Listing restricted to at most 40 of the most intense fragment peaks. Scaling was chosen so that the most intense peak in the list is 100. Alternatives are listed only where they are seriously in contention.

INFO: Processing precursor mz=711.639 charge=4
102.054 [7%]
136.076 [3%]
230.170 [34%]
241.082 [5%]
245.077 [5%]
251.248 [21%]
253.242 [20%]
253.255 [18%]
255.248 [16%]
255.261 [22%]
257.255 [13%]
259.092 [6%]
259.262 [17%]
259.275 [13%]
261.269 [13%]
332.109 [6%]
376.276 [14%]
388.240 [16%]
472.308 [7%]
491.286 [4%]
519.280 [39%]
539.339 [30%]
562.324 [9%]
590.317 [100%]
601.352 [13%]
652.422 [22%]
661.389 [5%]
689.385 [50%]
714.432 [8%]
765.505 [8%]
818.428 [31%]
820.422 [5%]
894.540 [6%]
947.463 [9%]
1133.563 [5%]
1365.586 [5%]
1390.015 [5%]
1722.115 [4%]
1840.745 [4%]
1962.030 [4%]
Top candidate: (+229.16)-SAMAVEESSDEINK(+229.16)EILYK(+229.16), high
Calculated mass: 2842.5243 Da
Matched intensity: 69%
Bonds covered: 10 of 18
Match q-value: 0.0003
Source protein: VWFD domain-containing protein (MGAL_10B092382A, A0A8B6HNF8)
Position in protein: 2288-2306
Organism: Mytilus galloprovincialis
Observed mass: 2842.527 Da
Order taken from the database: S1-A2, S8-E15
Fragment annotation: y1 = 376.276 | y2 = 539.339 | y3 = 652.422 | y4 = 765.505 | b2 = 388.240 | b3 = 519.280 | b4 = 590.317 | b5 = 689.385 | b6 = 818.428 | b7 = 947.463 | a3 = 491.286 | a4 = 562.324 | a5 = 661.389 | int(EE-H2O) = 241.082 | int(DE) = 245.077 | int(EE) = 259.092 | int(SDE) = 332.109 | int(NK(+229.16)) = 472.308 | int(NK(+229.16)E) = 601.352 | int(EINK(+229.16)) = 714.432 | immonium E = 102.054 | immonium Y = 136.076 | tag ion = 230.170

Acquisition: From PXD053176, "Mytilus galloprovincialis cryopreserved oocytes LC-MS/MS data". The sample under study is from Mytilus galloprovincialis. Experimental condition: material: oocytes; multiplexed conditions: seawater control, DMSO 1.5 M, ethylene glycol 1.5 M, each cryoprotectant with flash freezing or monitored slow freezing; fraction: 4. Proteolytic enzyme: trypsin. Instrument used: LTQ Orbitrap Elite.